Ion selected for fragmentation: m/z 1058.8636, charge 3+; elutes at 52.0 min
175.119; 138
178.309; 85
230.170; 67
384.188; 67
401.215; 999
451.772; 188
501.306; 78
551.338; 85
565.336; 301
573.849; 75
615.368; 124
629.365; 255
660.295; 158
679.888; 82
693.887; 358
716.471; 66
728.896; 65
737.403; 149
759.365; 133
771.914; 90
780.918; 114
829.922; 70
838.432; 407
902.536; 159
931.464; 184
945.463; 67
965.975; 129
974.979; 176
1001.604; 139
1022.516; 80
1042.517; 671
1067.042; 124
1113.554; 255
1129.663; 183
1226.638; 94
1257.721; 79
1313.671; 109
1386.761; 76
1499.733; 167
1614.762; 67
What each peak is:
- 175.119: y1 +R
- 401.215: y3 +PE
- 660.295: y6 +SGD
- 759.365: y7 +V
- 945.463: y9 +SV
- 1042.517: y10 +P
- 1113.554: y11 +A
- 1226.638: y12 +L
- 1313.671: y13 +S
- 1499.733: y15 +GE
- 1614.762: y16 +N[Deamidated]
- 716.471: b2 +[TMT6plex]-K[TMT6plex]E
- 902.536: b4 +GE
- 451.772: b4(2+)
- 1001.604: b5 +V
- 501.306: b5(2+)
- 1129.663: b6 +Q
- 565.336: b6(2+)
- 1257.721: b7 +Q
- 629.365: b7(2+)
- 1386.761: b8 +E
- 693.887: b8(2+)
- 737.403: b9(2+) +S
- 780.918: b10(2+) +S
- 838.432: b11(2+) +N[Deamidated]
- 931.464: b13(2+) +GE
- 974.979: b14(2+) +S
- 1067.042: b16(2+) +LA
- 384.188: y3-NH3
- 728.896: b9-NH3(2+)
- 771.914: b10-H2O(2+)
- 829.922: b11-NH3(2+)
- 965.975: b14-H2O(2+)
- 1022.516: b15-H2O(2+)
- 230.170: intact tag
Possible identities:
- [TMT6plex]-K[TMT6plex]EGEVQQESSN[Deamidated]GESLAPSVVSGDPER, confident, 99%
Modified residues: a TMT 6/10/11-plex tag on the N-terminus, a TMT 6/10/11-plex tag on K1 and deamidation on N11
Precursor mass error: -1.3 ppm
Matched intensity: 93%
Residues the ladder does not order: K1-E2, G3-E4, G12-E13, S18-V19, S21-D23, P24-E25

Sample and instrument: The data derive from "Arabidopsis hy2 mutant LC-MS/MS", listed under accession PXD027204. Sample from Arabidopsis thaliana. The sample: strain: Col-4; material: seedlings; genotype: wild type; medium: half-strength Murashige and Skoog, 1% sucrose, agar; fraction: 5. Protein cleavage by trypsin. Spectra from Orbitrap Fusion Lumos, fragmentation method HCD.